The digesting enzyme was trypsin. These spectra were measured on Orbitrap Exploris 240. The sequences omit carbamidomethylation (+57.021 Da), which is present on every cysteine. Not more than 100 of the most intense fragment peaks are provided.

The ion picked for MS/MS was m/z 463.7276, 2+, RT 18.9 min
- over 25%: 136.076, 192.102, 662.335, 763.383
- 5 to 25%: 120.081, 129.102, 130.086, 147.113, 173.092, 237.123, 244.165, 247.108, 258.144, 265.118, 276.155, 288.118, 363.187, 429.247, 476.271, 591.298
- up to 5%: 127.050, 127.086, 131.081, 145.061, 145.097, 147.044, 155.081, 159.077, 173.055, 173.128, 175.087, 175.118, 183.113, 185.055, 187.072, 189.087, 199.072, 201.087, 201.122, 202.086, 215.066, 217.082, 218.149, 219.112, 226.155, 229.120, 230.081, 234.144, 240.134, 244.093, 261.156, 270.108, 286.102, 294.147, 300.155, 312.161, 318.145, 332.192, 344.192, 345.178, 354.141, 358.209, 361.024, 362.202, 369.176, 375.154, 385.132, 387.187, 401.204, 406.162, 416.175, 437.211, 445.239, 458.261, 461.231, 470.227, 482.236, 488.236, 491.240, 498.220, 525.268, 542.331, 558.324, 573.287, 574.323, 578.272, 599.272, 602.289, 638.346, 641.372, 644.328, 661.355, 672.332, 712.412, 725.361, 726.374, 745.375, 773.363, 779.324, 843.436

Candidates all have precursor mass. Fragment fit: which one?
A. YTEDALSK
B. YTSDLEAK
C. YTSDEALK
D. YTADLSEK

Candidate D, YTADLSEK. Matched b and y ions stand at 5 for A, 5 for B, 4 for C and 8 for D.

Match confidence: 99%
Ions assigned: 129.10 is y1-H2O; 130.09 is y1-NH3; 136.08 is immonium Y; 145.10 is internal TA-CO; 147.11 is y1; 155.08 is internal TA-H2O; 159.08 is internal AD-CO; 173.09 is internal TA; 173.13 is internal LS-CO; 183.11 is internal LS-H2O; 187.07 is internal AD; 189.09 is internal SE-CO; 199.07 is internal SE-H2O; 201.12 is internal LS; 217.08 is internal SE; 229.12 is internal DL; 237.12 is a2; 247.11 is b2-H2O; 258.14 is y2-H2O; 265.12 is b2; 270.11 is internal TAD-H2O; 276.16 is y2; 288.12 is internal TAD; 300.16 is internal ADL; 318.15 is b3-H2O; 345.18 is y3-H2O; 363.19 is y3; 387.19 is internal ADLS; 401.20 is internal TADL; 458.26 is y4-H2O; 476.27 is y4; 573.29 is y5-H2O; 591.30 is y5; 644.33 is y6-H2O; 662.34 is y6; 745.38 is y7-H2O; 763.38 is y7